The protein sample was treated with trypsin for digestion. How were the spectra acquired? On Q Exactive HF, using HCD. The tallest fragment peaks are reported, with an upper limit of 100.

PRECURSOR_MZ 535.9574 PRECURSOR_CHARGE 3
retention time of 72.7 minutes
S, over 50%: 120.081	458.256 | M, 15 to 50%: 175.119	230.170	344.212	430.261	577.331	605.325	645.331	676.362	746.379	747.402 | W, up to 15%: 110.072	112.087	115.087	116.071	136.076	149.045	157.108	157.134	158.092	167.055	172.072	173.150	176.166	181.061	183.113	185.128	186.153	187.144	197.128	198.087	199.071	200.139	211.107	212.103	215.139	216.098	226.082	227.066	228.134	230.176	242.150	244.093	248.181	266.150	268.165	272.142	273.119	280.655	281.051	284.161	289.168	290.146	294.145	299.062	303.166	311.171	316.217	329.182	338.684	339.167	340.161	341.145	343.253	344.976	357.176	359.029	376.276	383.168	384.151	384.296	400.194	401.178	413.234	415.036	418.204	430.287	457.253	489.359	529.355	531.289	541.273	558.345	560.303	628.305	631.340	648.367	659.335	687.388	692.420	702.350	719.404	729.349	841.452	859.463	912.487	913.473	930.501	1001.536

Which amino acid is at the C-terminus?
Arginine [R].

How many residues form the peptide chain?
It has 12 residues.

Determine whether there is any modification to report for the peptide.
Reportable modification: yes; a TMT 6/10/11-plex tag on the N-terminus.

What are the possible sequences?
* (tmt)-NNFAALTNLQDR, probability 99%

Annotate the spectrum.
imm R-NH3 = 112.087, imm F = 120.081, y1-H2O+ = 157.108, int. AL-CO = 157.134, y1-NH3+ = 158.092, y1+ = 175.119, int. AL = 185.128, int. LT-CO = 187.144, int. LT-H2O = 197.128, int. TN-H2O = 198.087, int. NL-CO = 200.139, int. LT = 215.139, int. TN = 216.098, int. NL = 228.134, tag ion = 230.170, int. LQ = 242.150, int. QD = 244.093, y4++ = 266.150, y2-NH3+ = 273.119, y2+ = 290.146, int. LTN-H2O = 311.171, a1+ = 316.217, int. LTN = 329.182, b1+ = 344.212, int. LQD = 357.176, y3-H2O+ = 400.194, y3-NH3+ = 401.178, y3+ = 418.204, a2+ = 430.261, b2+ = 458.256, y4+ = 531.289, a3+ = 577.331, b3+ = 605.325, y5-NH3+ = 628.305, y5+ = 645.331, a4+ = 648.367, b4-NH3+ = 659.335, b4+ = 676.362, a5+ = 719.404, y6-NH3+ = 729.349, y6+ = 746.379, b5+ = 747.402, y7-H2O+ = 841.452, y7+ = 859.463, y8-H2O+ = 912.487, y8-NH3+ = 913.473, y8+ = 930.501, y9+ = 1001.536

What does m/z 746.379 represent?
m/z 746.379 is y6+: the last 6 residues (TNLQDR), charge 1+.